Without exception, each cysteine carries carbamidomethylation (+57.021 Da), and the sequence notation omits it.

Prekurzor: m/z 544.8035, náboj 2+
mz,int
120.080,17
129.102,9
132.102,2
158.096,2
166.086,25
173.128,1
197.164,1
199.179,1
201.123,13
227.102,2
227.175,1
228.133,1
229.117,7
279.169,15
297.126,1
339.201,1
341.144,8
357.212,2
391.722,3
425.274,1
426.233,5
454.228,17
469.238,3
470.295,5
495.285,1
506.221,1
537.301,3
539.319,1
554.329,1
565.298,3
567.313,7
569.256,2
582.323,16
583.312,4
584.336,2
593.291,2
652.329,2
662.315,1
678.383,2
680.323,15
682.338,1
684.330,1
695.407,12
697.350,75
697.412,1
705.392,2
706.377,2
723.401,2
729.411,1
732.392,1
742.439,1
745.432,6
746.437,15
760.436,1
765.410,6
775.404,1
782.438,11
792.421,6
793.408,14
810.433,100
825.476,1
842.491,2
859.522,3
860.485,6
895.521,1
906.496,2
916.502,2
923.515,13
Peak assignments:
y(1)+ +F	166.086
y(2)+ +L	279.169
y(6)+	732.392
y(7)+ +K	860.485
b(2)+ +DL	229.117
b(3)+ +K	357.212
b(5)+ +PE	583.312
b(6)+ +N	697.350
b(7)+ +L	810.433
b(8)+ +L	923.515
b(3)-H2O+	339.201
b(5)-H2O+	565.298
b(6)-NH3+	680.323
b(7)-H2O+	792.421
b(7)-NH3+	793.408
b(8)-NH3+	906.496
a(2)+	201.123
a(7)+	782.438
a(8)+	895.521
int(LL-CO)	199.179
int(PE)	227.102
int(LL)	227.175
int(NL)	228.133
int(PEN)	341.144
int(PENL)	454.228
int(KPEN)	469.238
int(PENLL)	567.313
immonium F	120.080
Top hit: DLKPENLLF (prob. 50%); else DLKPENILF (prob. 50%)
Observed mass: 1087.592 Da

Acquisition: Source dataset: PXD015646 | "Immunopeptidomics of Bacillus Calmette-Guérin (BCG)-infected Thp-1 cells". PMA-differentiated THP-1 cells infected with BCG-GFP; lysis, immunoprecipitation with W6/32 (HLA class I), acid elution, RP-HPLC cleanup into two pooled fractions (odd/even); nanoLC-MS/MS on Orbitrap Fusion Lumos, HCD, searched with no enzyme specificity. Recorded for this sample: organism: Homo sapiens infected with Mycobacterium bovis BCG; strain: THP-1; material: macrophage-like cells (PMA-differentiated); treatment: infection with BCG-GFP; extract: HLA class I-bound peptides (W6/32 immunoprecipitation); fraction: pooled odd HPLC fractions. Note that the peptides were measured with no protease digestion. MS instrument: Orbitrap Fusion Lumos.